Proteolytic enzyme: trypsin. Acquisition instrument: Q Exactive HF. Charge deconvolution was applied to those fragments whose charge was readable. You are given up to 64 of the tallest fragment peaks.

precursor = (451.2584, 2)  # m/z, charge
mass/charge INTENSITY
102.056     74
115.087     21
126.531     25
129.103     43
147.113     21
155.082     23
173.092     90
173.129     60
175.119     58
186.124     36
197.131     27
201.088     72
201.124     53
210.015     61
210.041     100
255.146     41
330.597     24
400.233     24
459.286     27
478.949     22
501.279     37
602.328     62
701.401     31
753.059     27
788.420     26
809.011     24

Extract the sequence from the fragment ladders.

The precursor appears at m/z 451.2584 with charge 2+; its neutral mass is 900.502 Da.

Reading from the C-terminal end, the y series starts at water plus a proton (19.018):
y1 175.119: +156.101 = R
y? 400.233: +225.114 = a gap that fits P + Q (order open)
y? 501.279: +101.046 = T
y? 602.328: +101.049 = T
y? 701.401: +99.073 = V
y? 788.420: +87.019 = S
Gap from the last y ion to MH+: 113.09 = L/I

That gives LSVTT[225.114 Da]R; these steps do not settle the rest. L stands for leucine or isoleucine, which have the same mass.

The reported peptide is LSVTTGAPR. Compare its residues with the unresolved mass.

GAP accounts for the 225.114 gap (calc. 225.111).
Whole peptide: calculated 900.503 Da, measured 900.502.

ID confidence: near certain, 99%
Identified fragments: 175.119: y1, 400.233: y4, 501.279: y5, 602.328: y6, 701.401: y7, 788.420: y8, 201.124: b2, 255.146: y2-NH3, 173.129: a2